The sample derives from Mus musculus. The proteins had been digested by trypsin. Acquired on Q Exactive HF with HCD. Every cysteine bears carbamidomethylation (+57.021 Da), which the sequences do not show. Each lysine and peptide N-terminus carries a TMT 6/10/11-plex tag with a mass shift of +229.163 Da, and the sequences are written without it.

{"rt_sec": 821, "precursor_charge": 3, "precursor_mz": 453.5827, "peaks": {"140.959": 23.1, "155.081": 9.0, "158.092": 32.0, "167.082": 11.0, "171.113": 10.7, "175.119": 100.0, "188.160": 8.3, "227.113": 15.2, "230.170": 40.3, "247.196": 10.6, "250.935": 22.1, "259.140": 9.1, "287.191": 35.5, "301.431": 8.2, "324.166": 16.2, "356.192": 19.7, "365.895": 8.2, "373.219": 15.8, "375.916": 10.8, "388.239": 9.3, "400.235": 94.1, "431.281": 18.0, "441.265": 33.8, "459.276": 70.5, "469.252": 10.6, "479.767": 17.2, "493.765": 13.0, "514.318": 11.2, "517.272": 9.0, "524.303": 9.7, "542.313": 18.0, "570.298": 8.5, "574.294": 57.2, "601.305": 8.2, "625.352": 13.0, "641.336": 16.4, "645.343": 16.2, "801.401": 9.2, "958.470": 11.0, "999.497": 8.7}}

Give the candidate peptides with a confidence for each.
GPGTSRGGSPTR
Posterior probability: 99%

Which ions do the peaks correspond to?
155.081  internal PG
158.092  y(1)-NH3+
175.119  y(1)+
230.170  intact tag
259.140  y(5)++
287.191  b(1)+
356.192  y(3)-NH3+
373.219  y(3)+
441.265  b(3)+
493.765  b(9)++
514.318  a(4)+
517.272  y(5)+
524.303  b(4)-H2O+
542.313  b(4)+
574.294  y(6)+
958.470  y(10)-NH3+